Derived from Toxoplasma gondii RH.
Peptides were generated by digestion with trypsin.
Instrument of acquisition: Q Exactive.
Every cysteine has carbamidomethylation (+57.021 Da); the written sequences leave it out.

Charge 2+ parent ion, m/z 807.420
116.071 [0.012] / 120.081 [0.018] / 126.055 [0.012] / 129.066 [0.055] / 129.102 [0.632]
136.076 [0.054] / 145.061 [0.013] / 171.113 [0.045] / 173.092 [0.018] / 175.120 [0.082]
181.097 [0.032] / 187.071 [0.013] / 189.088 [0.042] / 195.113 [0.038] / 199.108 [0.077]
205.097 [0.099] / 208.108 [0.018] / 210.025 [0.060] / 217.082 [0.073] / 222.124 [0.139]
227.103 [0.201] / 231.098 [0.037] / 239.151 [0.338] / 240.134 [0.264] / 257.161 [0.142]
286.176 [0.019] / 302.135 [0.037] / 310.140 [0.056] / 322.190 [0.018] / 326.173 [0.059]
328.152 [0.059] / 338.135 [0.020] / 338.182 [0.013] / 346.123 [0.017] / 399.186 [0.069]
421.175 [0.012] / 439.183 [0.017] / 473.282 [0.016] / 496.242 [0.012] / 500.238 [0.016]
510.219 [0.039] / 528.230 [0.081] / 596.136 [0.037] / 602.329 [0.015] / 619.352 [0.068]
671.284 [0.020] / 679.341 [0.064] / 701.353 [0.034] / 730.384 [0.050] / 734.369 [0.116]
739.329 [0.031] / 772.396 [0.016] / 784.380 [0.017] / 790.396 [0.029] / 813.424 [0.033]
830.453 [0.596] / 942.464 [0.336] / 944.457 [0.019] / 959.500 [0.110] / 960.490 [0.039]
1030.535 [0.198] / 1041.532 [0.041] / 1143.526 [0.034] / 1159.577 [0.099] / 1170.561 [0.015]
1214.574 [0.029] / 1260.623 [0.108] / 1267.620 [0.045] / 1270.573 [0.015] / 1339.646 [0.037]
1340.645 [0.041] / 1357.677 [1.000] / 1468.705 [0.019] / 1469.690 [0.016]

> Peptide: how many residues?
Length: 14 residues.

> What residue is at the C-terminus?
Arginine, symbol R.

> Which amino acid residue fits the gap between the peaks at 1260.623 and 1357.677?
That is a gap of 97.054, so it matches proline (P) (residue mass 97.053).

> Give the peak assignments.
120.08 imm. F
171.11 internal PT-CO
175.12 y(1)
181.10 internal PT-H2O
199.11 internal PT
227.10 internal EP
231.10 internal TE
239.15 b(2)-H2O
240.13 b(2)-NH3
257.16 b(2)
302.14 internal TEA
310.14 internal PTE-H2O
322.19 y(2)
328.15 internal PTE
399.19 internal PTEA
528.23 internal PTEAE
602.33 y(5)-NH3
619.35 y(5)
679.34 y(12)++
734.37 y(13)-H2O++
784.38 b(7)
813.42 y(7)-NH3
830.45 y(7)
942.46 y(8)-NH3
959.50 y(8)
1030.54 y(9)
1159.58 y(10)
1260.62 y(11)
1340.65 y(12)-NH3
1357.68 y(12)
1468.71 y(13)-NH3

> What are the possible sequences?
KQPTEAEPNPSLFR (prob. 99%)

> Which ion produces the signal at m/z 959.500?
m/z 959.500 is labelled y(8), which refers to the last 8 residues (EPNPSLFR), charge 1+.

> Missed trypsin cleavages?
The chain stayed uncut after K1, which makes 1.